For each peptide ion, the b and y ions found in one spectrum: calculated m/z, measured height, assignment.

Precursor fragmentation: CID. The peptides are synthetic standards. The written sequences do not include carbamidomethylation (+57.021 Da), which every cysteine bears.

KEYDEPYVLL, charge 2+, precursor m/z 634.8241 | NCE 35
MZ:569.277; int:100; label:b9^2
MZ:1024.462; int:83; label:b8
MZ:512.735; int:27; label:b8^2
MZ:245.186; int:25; label:y2
MZ:665.278; int:21; label:b5
MZ:604.370; int:19; label:y5
MZ:1137.546; int:14; label:b9
MZ:925.394; int:11; label:b7
MZ:536.235; int:6; label:b4
MZ:344.254; int:2; label:y3
MZ:733.413; int:2; label:y6
MZ:421.208; int:1; label:b3
MZ:463.201; int:1; label:b7^2
MZ:848.440; int:1; label:y7
MZ:762.330; int:1; label:b6
MZ:507.318; int:1; label:y4
MZ:1011.503; int:1; label:y8
MZ:258.145; int:1; label:b2
MZ:1140.546; int:1; label:y9
MZ:333.142; int:1; label:b5^2

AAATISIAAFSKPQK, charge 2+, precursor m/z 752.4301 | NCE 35
MZ:876.494; int:100; label:y8
MZ:1076.610; int:85; label:y10
MZ:734.420; int:76; label:y6
MZ:805.457; int:62; label:y7
MZ:372.224; int:36; label:y3
MZ:989.578; int:34; label:y9
MZ:587.351; int:27; label:y5
MZ:681.393; int:24; label:y13^2
MZ:500.319; int:18; label:y4
MZ:645.874; int:15; label:y12^2
MZ:1189.694; int:15; label:y11
MZ:595.351; int:10; label:y11^2
MZ:699.404; int:9; label:b8
MZ:716.912; int:9; label:y14^2
MZ:315.166; int:7; label:b4
MZ:538.809; int:6; label:y10^2
MZ:1357.747; int:5; label:b14
MZ:428.250; int:5; label:b5
MZ:1004.541; int:4; label:b11
MZ:515.282; int:4; label:b6
MZ:628.366; int:4; label:b7
MZ:917.509; int:4; label:b10
MZ:1290.742; int:4; label:y12
MZ:770.441; int:4; label:b9
MZ:1132.636; int:3; label:b12
MZ:679.377; int:3; label:b14^2
MZ:1229.689; int:2; label:b13
MZ:615.348; int:2; label:b13^2
MZ:495.293; int:2; label:y9^2
MZ:275.171; int:2; label:y2
MZ:403.232; int:1; label:y7^2
MZ:1361.779; int:1; label:y13
MZ:214.119; int:1; label:b3
MZ:1432.816; int:1; label:y14

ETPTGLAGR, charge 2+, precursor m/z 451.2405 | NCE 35
MZ:336.195; int:100; label:y7^2
MZ:303.178; int:69; label:y3
MZ:671.383; int:27; label:y7
MZ:232.140; int:22; label:y2
MZ:473.283; int:11; label:y5
MZ:231.098; int:8; label:b2
MZ:416.262; int:5; label:y4
MZ:574.331; int:2; label:y6
MZ:429.198; int:1; label:b4
MZ:175.119; int:1; label:y1
MZ:599.304; int:1; label:b6
MZ:670.341; int:1; label:b7
MZ:486.219; int:1; label:b5
MZ:727.362; int:1; label:b8
MZ:772.431; int:1; label:y8
MZ:328.150; int:1; label:b3
MZ:237.145; int:1; label:y5^2